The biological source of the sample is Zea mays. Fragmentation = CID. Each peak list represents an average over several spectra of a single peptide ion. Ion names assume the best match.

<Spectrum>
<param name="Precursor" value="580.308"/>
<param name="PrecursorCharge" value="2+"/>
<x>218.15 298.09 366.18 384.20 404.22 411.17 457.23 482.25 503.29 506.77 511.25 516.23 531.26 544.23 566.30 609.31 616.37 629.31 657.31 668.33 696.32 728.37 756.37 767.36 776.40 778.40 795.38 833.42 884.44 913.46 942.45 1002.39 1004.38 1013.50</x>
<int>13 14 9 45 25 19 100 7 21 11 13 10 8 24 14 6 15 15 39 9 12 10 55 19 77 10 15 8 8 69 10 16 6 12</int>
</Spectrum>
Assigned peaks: 218.15 y2 +AK, 404.22 y3 +W, 503.29 y4 +V, 616.37 y5 +I, 776.40 y6 +C[Carbamidomethyl], 913.46 y7 +H, 457.23 y7²⁺, 506.77 y8²⁺ +V, 384.20 b3 +FVH, 544.23 b4 +C[Carbamidomethyl], 657.31 b5 +I, 756.37 b6 +V, 942.45 b7 +W, 1013.50 b8 +A, 366.18 b3-H2O, 516.23 a4, 629.31 a5, 728.37 a6, 298.09 int(HC[Carbamidomethyl]), 411.17 int(HC[Carbamidomethyl]I)
Interpretation: FVHC[Carbamidomethyl]IVWAK
Estimated probability: 99%
Alternative assignments: none
Modified residues: carbamidomethylation on C4
Calculated monoisotopic mass: 1158.6008 Da
Bonds covered: 8 of 8
Order not shown by the fragments: none